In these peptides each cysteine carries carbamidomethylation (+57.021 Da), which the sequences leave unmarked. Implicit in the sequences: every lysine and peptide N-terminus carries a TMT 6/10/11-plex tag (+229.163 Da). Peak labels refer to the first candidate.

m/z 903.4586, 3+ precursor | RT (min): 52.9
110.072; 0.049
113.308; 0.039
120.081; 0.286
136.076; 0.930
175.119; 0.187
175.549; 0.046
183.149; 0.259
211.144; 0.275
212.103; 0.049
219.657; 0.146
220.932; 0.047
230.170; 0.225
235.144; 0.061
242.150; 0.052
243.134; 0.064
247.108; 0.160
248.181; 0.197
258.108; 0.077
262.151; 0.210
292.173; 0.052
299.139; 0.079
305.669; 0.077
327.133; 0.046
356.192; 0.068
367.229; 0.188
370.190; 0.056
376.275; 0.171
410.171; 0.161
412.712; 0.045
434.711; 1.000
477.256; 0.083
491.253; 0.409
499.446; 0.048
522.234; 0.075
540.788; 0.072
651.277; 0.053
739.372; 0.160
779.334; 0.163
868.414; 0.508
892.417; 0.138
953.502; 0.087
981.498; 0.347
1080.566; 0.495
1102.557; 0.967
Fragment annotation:
434.711  b(5)++
1102.557  y(9)
136.076  immonium Y
868.414  b(5)
1080.566  b(7)
491.253  b(6)++
981.498  b(6)
211.144  PL internal
183.149  PL-CO internal
230.170  intact tag
262.151  y(2)
367.229  b(1)
175.119  y(1)
779.334  y(6)
739.372  b(4)
892.417  y(7)
953.502  a(6)
299.139  YY-CO internal
258.108  QE internal
305.669  b(3)++
522.234  y(4)
540.788  b(7)++
243.134  EL internal
370.190  b(4)++
651.277  y(5)
242.150  IQ internal
110.072  immonium H
327.133  YY internal
ID: HGWEELVYYTVPLIQEMESR 0.99
Modifications: only the fixed ones; Theoretical neutral mass: 2707.3519 Da; Error: +0.8 ppm; Share of listed intensity explained: 81%; Bond coverage: 13 of 19; Measured neutral mass: 2707.354 Da; Order not shown by the fragments: G2-W3, Y8-V11, P12-L13, M17-E18

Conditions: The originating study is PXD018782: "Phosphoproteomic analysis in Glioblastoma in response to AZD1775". The biological source of the sample is Homo sapiens. The study characterises how the WEE1 inhibitor AZD1775 changes tyrosine and motif-specific serine/threonine phosphorylation in glioblastoma patient-derived xenograft lines. Tumour tissue samples were TMT-labelled and multiplexed, then phosphopeptides were enriched and measured by LC-MS/MS, so each run holds several treatment conditions. Digestion enzyme: trypsin. Ion dissociation was performed by HCD.